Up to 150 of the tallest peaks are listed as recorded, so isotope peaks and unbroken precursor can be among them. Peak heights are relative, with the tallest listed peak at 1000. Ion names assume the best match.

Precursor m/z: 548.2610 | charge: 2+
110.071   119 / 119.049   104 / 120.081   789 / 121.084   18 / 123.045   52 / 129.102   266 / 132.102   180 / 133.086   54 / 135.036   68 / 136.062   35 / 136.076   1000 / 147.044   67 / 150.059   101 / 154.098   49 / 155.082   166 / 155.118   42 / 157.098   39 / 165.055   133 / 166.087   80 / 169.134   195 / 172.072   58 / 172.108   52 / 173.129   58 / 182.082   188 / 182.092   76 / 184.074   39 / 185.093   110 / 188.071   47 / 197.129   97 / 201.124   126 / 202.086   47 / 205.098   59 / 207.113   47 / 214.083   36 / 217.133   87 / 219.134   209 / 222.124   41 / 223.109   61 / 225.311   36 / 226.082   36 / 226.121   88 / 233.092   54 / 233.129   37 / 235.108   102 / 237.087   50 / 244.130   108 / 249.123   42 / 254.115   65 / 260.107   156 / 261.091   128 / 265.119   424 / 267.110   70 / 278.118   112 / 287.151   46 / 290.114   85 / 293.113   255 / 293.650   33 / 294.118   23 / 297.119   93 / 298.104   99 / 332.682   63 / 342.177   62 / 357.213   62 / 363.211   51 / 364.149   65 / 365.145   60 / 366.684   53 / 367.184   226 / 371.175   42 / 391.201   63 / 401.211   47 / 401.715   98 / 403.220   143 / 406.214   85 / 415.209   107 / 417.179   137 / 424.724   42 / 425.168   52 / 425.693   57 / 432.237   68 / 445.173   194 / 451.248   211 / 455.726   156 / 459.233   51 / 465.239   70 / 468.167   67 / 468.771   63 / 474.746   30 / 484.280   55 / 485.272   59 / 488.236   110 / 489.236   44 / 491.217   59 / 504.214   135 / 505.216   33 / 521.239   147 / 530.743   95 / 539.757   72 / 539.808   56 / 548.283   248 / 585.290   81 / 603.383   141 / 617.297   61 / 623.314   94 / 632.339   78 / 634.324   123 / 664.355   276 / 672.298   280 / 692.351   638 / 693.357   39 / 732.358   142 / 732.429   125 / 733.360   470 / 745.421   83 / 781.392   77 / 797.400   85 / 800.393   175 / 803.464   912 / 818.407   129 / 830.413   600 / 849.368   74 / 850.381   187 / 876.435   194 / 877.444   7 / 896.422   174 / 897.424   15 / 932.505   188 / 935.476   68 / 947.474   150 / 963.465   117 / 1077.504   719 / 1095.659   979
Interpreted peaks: 150.059 y1 +M, 278.118 y2 +Q, 406.214 y3 +K, 521.239 y4 +D, 634.324 y5 +L, 781.392 y6 +F, 391.201 y6++, 896.422 y7 +D, 818.407 b7, 260.107 y2-H2O, 261.091 y2-NH3, 504.214 y4-NH3, 617.297 y5-NH3, 182.092 b2-H2O, 297.119 b3-H2O, 298.104 b3-NH3, 445.173 b4-NH3, 672.298 b6-H2O, 800.393 b7-H2O, 172.108 a2, 120.081 immonium F, 121.084 immonium F isotope, 505.216 y4-NH3 isotope, 897.424 y7 isotope
First choice: QADFLDKQM
Match probability: 99%
Formula: C47H74N12O16S
Calculated mass: 1094.5066 Da
Error: +0.7 ppm
Explained intensity: 18%
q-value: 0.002
Protein: Endoplasmic reticulum membrane sensor NFE2L1 (NFE2L1, Q14494)
Position in protein: 603-611
Species: Homo sapiens
Neutral mass: 1094.507 Da
Order not fixed by the main ion series: Q1-A2

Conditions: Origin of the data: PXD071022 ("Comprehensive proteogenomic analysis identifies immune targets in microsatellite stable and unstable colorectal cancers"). Sample: Homo sapiens. Sample conditions: material: primary tumor tissue (large intestine); clinical group: colorectal adenocarcinoma; extract: HLA class I peptides (W6/32 immunoprecipitation). Protease: none. Acquisition was done on Orbitrap Ascend.